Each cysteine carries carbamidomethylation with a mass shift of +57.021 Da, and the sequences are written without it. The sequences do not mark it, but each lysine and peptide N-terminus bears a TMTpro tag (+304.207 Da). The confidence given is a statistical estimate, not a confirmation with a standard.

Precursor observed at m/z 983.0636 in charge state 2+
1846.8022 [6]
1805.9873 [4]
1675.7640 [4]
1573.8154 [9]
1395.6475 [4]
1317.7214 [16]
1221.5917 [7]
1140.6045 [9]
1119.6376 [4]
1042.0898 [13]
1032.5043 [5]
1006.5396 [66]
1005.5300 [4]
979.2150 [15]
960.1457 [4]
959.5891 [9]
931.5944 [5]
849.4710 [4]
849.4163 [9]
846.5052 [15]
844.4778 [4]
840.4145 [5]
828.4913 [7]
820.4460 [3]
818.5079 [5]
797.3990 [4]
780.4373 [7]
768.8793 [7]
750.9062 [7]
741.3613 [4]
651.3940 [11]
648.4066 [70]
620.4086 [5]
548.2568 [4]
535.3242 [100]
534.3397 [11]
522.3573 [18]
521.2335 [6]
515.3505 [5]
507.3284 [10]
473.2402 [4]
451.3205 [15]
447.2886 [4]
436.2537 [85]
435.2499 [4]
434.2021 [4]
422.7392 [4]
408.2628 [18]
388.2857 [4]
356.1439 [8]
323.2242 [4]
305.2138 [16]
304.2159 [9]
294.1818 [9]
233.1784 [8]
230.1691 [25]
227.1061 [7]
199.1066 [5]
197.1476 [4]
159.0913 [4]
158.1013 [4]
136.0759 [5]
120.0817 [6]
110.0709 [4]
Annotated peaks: 451.3205 (y1 +K); 522.3573 (y2 +A); 651.3940 (y3 +E); 780.4373 (y4 +E); 1006.5396 (y6 +PE); 1317.7214 (y9 +PTI); 436.2537 (b1 +M); 535.3242 (b2 +V); 648.4066 (b3 +L); 846.5052 (b5 +PT); 959.5891 (b6 +I); 828.4913 (b5-H2O); 408.2628 (a1); 507.3284 (a2); 620.4086 (a3); 818.5079 (a5); 931.5944 (a6); 199.1066 (int PT); 356.1439 (int PEE); 305.2138 (cleaved tag)
Best candidate: MVLPTIPEEEAK, 99%
Monoisotopic mass: 1964.1149 Da
Bond coverage: 9 of 11
Observed mass: 1964.113 Da
Order taken from the database: P4-T5, P7-E8

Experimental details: Source organism: Homo sapiens. Experimental condition: run type: fraction series; material: spinal cord tissue; extract: high-pH reversed-phase peptide fraction; fraction: 86. The digesting enzyme was trypsin. How were the spectra acquired? On Orbitrap Astral, using HCD.